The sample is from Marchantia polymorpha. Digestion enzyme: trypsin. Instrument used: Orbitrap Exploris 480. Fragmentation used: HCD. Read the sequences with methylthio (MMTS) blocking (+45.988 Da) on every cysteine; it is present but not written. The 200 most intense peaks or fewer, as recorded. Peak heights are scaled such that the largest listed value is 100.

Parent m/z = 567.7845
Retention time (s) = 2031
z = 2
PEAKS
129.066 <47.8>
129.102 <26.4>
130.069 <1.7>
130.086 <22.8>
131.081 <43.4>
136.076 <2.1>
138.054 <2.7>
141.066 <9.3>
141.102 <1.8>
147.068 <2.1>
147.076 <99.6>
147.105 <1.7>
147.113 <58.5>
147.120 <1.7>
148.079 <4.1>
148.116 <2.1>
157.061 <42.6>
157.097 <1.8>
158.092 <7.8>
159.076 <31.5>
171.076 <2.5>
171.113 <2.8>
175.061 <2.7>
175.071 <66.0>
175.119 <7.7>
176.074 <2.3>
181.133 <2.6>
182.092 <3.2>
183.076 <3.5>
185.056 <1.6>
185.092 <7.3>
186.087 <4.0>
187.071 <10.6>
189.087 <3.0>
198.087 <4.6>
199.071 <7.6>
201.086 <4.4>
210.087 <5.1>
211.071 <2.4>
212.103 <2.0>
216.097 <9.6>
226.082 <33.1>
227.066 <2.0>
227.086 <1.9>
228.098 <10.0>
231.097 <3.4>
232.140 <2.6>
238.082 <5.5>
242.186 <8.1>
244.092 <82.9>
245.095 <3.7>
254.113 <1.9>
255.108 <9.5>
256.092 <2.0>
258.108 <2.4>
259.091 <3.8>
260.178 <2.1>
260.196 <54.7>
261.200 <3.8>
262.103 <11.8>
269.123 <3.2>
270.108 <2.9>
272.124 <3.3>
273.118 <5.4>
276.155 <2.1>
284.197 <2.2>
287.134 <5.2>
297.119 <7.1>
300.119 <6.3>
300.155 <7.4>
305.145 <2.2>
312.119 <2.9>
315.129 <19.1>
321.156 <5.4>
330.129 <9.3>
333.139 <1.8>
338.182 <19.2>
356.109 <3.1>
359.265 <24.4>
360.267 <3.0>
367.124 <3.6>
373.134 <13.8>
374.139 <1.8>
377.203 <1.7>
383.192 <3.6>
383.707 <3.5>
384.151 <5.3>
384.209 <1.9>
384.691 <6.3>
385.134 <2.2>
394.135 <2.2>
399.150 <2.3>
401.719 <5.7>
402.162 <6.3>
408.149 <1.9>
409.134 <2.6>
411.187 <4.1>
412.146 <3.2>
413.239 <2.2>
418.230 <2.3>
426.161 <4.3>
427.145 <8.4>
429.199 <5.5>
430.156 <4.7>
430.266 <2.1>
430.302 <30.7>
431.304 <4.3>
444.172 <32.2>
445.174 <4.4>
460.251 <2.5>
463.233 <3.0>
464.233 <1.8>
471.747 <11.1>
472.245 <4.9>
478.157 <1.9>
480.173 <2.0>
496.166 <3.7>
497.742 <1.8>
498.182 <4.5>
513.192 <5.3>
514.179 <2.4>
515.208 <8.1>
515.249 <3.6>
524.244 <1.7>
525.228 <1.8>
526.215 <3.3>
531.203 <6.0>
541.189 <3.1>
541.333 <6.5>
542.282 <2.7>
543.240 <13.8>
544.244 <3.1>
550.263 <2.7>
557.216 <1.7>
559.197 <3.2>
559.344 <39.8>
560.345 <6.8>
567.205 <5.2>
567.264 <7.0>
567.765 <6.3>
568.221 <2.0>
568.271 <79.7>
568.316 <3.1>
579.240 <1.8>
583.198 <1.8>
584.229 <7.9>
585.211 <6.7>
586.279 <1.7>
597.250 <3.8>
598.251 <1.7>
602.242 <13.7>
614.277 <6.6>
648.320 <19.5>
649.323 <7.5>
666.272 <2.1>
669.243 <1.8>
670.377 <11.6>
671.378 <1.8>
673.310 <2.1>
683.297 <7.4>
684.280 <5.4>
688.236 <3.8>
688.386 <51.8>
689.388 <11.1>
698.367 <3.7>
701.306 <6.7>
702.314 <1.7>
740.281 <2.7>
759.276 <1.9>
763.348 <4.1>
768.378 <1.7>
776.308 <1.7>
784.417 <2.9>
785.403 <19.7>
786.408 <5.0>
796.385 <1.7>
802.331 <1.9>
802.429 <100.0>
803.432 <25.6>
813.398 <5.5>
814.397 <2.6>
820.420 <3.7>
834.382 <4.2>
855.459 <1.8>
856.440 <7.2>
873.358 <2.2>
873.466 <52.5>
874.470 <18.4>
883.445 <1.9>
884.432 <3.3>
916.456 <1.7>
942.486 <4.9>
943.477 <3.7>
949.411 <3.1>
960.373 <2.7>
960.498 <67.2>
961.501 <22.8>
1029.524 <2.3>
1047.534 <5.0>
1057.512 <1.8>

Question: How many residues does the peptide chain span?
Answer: It contains 11 residues.

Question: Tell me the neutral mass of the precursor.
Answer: 1133.554 Da; that is (m/z − 1.00728) times 2.

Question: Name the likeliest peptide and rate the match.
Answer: SSSANEEAVLK (99%)

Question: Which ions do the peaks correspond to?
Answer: 129.102 (y1-H2O), 130.086 (y1-NH3), 131.081 (internal-SA-CO), 141.066 (internal-SA-H2O), 147.076 (a2), 147.113 (y1), 148.116 (y1 13C), 157.061 (b2-H2O), 158.092 (internal-AN-CO), 159.076 (internal-SA), 171.113 (internal-AV), 175.071 (b2), 176.074 (b2 13C), 183.076 (internal-EA-H2O), 186.087 (internal-AN), 201.086 (internal-EA), 231.097 (internal-EE-CO), 242.186 (y2-H2O), 244.092 (b3-H2O), 245.095 (b3-H2O 13C), 255.108 (internal-SAN-H2O), 259.091 (internal-EE), 260.196 (y2), 261.200 (y2 13C), 262.103 (b3), 273.118 (internal-SAN), 284.197 (internal-AVL), 300.155 (internal-EAV), 305.145 (a4), 312.119 (internal-EEA-H2O), 315.129 (b4-H2O), 330.129 (internal-EEA), 333.139 (b4), 359.265 (y3), 360.267 (y3 13C), 373.134 (internal-NEE), 374.139 (internal-NEE 13C), 401.719 (y7(2+)), 402.162 (internal-SANE), 413.239 (internal-EAVL), 429.199 (internal-EEAV), 430.156 (b5-NH3), 430.302 (y4), 431.304 (y4 13C), 444.172 (internal-ANEE), 445.174 (internal-ANEE 13C), 471.747 (y9-H2O(2+)), 472.245 (y9-H2O(2+) 13C), 541.333 (y5-H2O), 559.197 (b6-NH3), 559.344 (y5), 560.345 (y5 13C), 670.377 (y6-H2O), 671.378 (y6-H2O 13C), 688.236 (b7-NH3), 688.386 (y6), 689.388 (y6 13C), 759.276 (b8-NH3), 776.308 (b8), 784.417 (y7-H2O), 785.403 (y7-NH3), 786.408 (y7-NH3 13C), 802.429 (y7), 803.432 (y7 13C), 855.459 (y8-H2O), 856.440 (y8-NH3), 873.466 (y8), 874.470 (y8 13C), 942.486 (y9-H2O), 943.477 (y9-NH3), 960.498 (y9), 961.501 (y9 13C), 1029.524 (y10-H2O), 1047.534 (y10)

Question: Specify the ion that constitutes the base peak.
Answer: m/z 802.429 is y7: the last 7 residues (NEEAVLK), charge 1+.

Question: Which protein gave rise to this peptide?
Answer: Uncharacterized protein (AXG93_3256s1110, A0A176VM78), residues 1177 to 1187; the same sequence is also encoded elsewhere (other genes: 1).